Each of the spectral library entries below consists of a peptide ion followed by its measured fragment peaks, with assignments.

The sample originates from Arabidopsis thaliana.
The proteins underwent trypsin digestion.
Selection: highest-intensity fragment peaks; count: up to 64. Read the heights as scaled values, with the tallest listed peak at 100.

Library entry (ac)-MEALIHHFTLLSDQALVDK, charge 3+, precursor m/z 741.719
146.062  13 a1
147.112  4 y1
173.127  51 internal-LS-CO
174.057  17 b1
199.179  12
201.121  56 internal-LS
262.138  22 y2
275.124  3 internal-HH
296.176  4
303.099  35 b2
314.205  29 internal-LLS
329.177  4
361.204  9 y3
374.135  33 b3
398.201  4
402.159  4 internal-SDQA
407.268  4
418.201  14
474.291  9 y4
487.217  9 b4
497.263  6
515.243  9
522.284  4
545.325  9 y5
552.766  25 b9-H2O++
561.768  15 b9++
609.310  12 b10-H2O++
618.312  16 b10++
632.326  4
649.342  9
656.356  5 y6-NH3
669.025  8
673.381  10 y6
705.881  13
731.394  4
737.359  3 b6
743.890  6 y13++
762.929  5
788.409  16 y7
802.404  4
812.421  16 y14++
826.448  8
854.963  100
868.966  9 y15++
875.435  68 y8
884.391  9
904.495  17
925.510  13 y16++
948.013  60
961.527  18
988.532  26 y9
997.463  4
1003.530  4
1012.045  11
1025.544  24 y18++
1054.483  64
1101.599  4 y10
1109.683  15
1167.572  29
1202.649  14 y11
1256.519  3
1280.651  29
1376.761  4
1486.778  14 y13
Conf.: 0.99

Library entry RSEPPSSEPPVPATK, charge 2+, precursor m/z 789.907
141.102  1 internal-PA-CO
147.113  2 y1
155.509  1
157.108  1
169.096  4 internal-PA
175.118  2
213.252  1
226.118  2
226.989  2
230.149  2 y2-H2O
233.847  1
238.214  2
239.563  1
248.160  18 y2
262.917  2
266.186  2
270.144  12 internal-PAT
272.170  5
294.181  3 internal-PPV
319.194  3 y3
345.185  2 a3
373.181  17 b3
398.238  3 y4-H2O
416.249  93 y4
484.223  2 b9++
553.317  2
582.287  3 b11++
631.765  2
709.421  22 y7
775.414  2
842.400  8 a8
870.391  57 b8
884.466  3
1094.539  2
1118.568  3
1135.571  55 a11
1163.564  100 b11
1170.572  8
1206.626  8 y12
1332.647  4
Conf.: 0.99

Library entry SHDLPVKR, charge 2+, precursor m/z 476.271
147.113  7
150.066  2
152.082  2
158.092  2 y1-NH3
162.066  2
166.061  2
167.092  3
169.133  3
170.060  2
175.118  26 y1
179.093  6
187.144  3
195.087  9
197.103  11 a2
201.121  5
208.071  16
225.097  49 b2
231.348  2
235.083  4
237.134  3
238.109  4
244.166  4
248.159  4
252.109  5
252.727  3
253.092  6 internal-HD
322.115  4 b3-H2O
340.124  40 b3
356.115  3
361.198  4
374.136  3
432.755  16 y7++
453.212  6 b4
499.334  49 y4
549.137  4
612.420  50 y5
710.424  5 y6-NH3
727.443  100 y6
737.400  4
743.870  4
Conf.: 0.99

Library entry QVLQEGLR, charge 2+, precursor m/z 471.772
140.964  2
143.081  2
143.117  12 internal-GL-CO
145.060  3
147.113  5
155.117  3
157.097  11
159.104  6
167.082  2
167.320  2
171.113  3 internal-GL
173.128  2
175.119  31 y1
182.128  34
183.111  25
185.091  10
200.139  22 a2
210.123  19 b2-H2O
225.121  3
227.102  3
228.134  6 b2
235.144  3
241.408  2
242.150  5 internal-LQ
251.150  3
283.656  3
288.203  4 y2
290.850  2
345.224  31 y3
389.249  4
428.746  11
450.207  4
462.764  40 precursor-H2O++
474.267  38 y4
500.264  5
517.309  17
557.276  37
567.292  4
580.308  5 b5-H2O
585.301  26 y5-NH3
602.323  48 y5
630.391  28
646.345  4
670.363  6
693.302  4
715.406  100 y6
741.405  16
759.430  32
773.268  13
814.476  11 y7
840.464  11
920.460  4
Conf.: 0.99

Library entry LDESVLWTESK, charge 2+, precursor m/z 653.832
147.112  15 y1
157.133  10
159.091  27 immonium W
166.060  11
169.133  11
173.128  15
175.118  21
183.112  27
187.089  13
194.093  12
197.128  13
199.071  12 internal-ES-H2O
199.180  19
201.124  51 a2
211.133  9
215.138  26
217.081  13 internal-ES
220.108  14
223.155  9
225.107  8
227.173  19
229.117  63 b2
234.143  41 y2
237.134  39
243.133  14
245.076  17 internal-DE
288.202  7
289.134  15
306.158  27
314.098  16 internal-DES-H2O
326.173  19
332.107  13 internal-DES
345.175  15 y3-H2O
358.159  13 b3
363.186  16 y3
413.162  7
425.238  18
427.180  15 b4-H2O
464.231  63 y4
517.271  11
544.257  7 b5
574.287  12
597.289  7 y10++
605.332  12
618.286  7
632.298  13 y5-H2O
650.310  81 y5
752.426  34
759.395  12
763.396  100 y6
765.344  33
774.422  17
841.446  15
844.451  65 y7-H2O
862.461  42 y7
864.423  28
872.477  21
949.493  62 y8
972.550  18
985.567  17
1066.584  12
1072.596  81
1078.536  60 y9
1193.564  68 y10
Conf.: 0.99